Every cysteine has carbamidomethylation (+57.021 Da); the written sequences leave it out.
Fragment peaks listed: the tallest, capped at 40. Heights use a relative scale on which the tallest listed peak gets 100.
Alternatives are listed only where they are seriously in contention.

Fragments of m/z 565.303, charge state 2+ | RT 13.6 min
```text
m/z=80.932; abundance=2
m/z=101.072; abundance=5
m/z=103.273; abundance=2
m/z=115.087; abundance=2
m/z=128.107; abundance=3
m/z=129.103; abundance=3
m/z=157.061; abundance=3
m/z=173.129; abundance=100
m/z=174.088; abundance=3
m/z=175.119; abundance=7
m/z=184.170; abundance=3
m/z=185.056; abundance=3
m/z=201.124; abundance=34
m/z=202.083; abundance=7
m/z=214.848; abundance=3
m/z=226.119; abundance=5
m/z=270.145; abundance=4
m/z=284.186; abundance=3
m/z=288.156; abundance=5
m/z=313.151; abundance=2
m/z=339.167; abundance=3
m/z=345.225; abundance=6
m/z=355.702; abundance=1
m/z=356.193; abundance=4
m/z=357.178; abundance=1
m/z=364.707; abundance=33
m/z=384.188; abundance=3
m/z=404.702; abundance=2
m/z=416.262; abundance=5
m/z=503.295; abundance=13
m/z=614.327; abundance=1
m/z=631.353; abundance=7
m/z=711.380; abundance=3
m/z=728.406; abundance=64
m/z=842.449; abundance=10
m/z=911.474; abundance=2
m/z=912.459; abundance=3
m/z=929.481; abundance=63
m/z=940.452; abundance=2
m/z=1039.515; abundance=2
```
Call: TVSNPQSAGLR
P(correct): 99%
Other possibilities: n/a
Modified residues: none
Chemical formula: C46H80N16O17
Cleavages seen: 8 of 10
Precursor neutral mass: 1128.591 Da
Fragment assignments: 175.119: y1 | 345.225: y3 | 416.262: y4 | 503.295: y5 | 631.353: y6 | 728.406: y7 | 364.707: y7^2+ | 842.449: y8 | 929.481: y9 | 201.124: b2 | 288.156: b3 | 614.327: y6-NH3 | 711.380: y7-NH3 | 355.702: y7-H2O^2+ | 356.193: y7-NH3^2+ | 911.474: y9-H2O | 912.459: y9-NH3 | 270.145: b3-H2O | 384.188: b4-H2O | 173.129: a2 | 174.088: internal-SN-CO | 202.083: internal-SN | 226.119: internal-PQ | 313.151: internal-PQS | 101.072: immonium Q

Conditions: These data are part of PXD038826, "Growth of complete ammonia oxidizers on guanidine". Sample source (organism): Candidatus Nitrospira inopinata. Digestion: trypsin. Fragmentation was carried out by HCD, with Q Exactive HF as the instrument.